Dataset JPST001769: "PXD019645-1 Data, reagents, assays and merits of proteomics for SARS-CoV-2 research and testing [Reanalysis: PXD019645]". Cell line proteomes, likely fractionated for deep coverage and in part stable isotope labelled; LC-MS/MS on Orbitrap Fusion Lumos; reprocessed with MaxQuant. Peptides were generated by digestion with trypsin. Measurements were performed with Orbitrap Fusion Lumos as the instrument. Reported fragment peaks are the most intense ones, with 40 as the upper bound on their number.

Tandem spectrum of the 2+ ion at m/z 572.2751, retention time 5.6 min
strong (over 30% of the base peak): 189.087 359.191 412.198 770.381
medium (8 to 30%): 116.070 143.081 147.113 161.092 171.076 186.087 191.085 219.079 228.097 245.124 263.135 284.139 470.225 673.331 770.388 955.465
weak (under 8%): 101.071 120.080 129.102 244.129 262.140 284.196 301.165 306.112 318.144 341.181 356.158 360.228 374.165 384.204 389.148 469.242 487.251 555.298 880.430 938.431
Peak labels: 147.113 y1, 262.140 y2, 359.191 y3, 487.251 y4, 673.331 y5, 770.381 y6, 955.465 y8, 189.087 b2, 374.165 b4, 129.102 y1-H2O, 244.129 y2-H2O, 341.181 y3-H2O, 469.242 y4-H2O, 470.225 y4-NH3, 880.430 y7-H2O, 938.431 y8-NH3, 171.076 b2-H2O, 228.097 b3-H2O, 356.158 b4-H2O, 161.092 a2, 186.087 int GQ, 284.139 int PW, 412.198 int QPW, 101.071 immonium Q
Best hit: STGQPWQPDK
Posterior probability: 99%
Modifications: none
Calculated monoisotopic mass: 1142.5356 Da
Error: +0.0 ppm
Explained intensity: 73%
Bonds covered: 7 of 9
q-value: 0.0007
Precursor neutral mass: 1142.536 Da
Order not fixed by the main ion series: S1-T2, G3-Q4